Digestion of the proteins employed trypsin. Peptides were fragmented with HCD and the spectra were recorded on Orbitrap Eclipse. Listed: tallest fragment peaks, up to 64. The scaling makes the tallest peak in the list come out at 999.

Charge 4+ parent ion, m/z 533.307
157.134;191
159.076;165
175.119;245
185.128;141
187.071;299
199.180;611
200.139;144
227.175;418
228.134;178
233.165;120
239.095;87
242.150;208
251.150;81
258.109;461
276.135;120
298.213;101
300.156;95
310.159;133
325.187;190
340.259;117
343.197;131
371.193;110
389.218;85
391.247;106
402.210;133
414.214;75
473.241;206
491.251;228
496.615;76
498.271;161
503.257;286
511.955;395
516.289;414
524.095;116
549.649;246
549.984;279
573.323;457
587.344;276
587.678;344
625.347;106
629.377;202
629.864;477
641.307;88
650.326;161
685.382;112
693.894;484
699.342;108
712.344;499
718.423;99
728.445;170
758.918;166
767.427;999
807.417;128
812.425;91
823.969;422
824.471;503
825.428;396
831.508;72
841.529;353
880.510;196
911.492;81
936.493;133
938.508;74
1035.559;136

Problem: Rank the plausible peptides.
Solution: ADAIIIFQLGKILNSRSDR (high)

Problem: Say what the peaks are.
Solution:
159.076	a2
175.119	y1
187.071	b2
258.109	b3
298.213	internal AII
300.156	internal DAI
340.259	internal III
343.197	a4
371.193	b4
389.218	internal IFQ
511.955	y13(3+)
549.649	y14(3+)
549.984	y14(3+) iso1
573.323	y10(2+)
587.344	y15(3+)
587.678	y15(3+) iso1
629.864	y11(2+)
685.382	y12-NH3(2+)
693.894	y12(2+)
758.918	y13-NH3(2+)
767.427	y13(2+)
823.969	y14(2+)
824.471	y14(2+) iso1
880.510	y15(2+)

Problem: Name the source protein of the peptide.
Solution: E3 SUMO-protein ligase RanBP2 (Nup358, A0A0B4K7J2), residues 639 to 657.